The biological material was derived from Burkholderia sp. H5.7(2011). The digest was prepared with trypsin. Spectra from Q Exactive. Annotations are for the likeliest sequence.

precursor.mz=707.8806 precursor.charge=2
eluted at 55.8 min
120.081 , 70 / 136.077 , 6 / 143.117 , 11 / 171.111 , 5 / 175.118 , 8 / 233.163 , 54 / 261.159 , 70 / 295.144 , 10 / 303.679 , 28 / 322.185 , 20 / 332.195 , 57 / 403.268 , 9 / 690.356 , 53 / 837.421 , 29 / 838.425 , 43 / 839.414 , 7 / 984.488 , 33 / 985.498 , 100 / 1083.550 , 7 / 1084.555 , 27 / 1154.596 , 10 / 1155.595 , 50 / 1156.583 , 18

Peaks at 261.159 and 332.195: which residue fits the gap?
The gap comes to 71.036. The residue that fits is alanine (A), residue mass 71.037.

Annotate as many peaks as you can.
- y(1)+, 175.12
- y(2)+, 322.19
- y(6)+, 690.36
- y(7)+, 837.42
- y(8)+, 984.49
- y(9)+, 1083.55
- y(10)+, 1154.60
- b(2)+, 261.16
- b(3)+, 332.20
- a(2)+, 233.16
- internal AV-CO, 143.12
- internal AV, 171.11
- internal FF, 295.14
- immonium F, 120.08

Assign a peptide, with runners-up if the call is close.
FLAVFFPAAEFR
P(correct): 99%
Other candidates: none in contention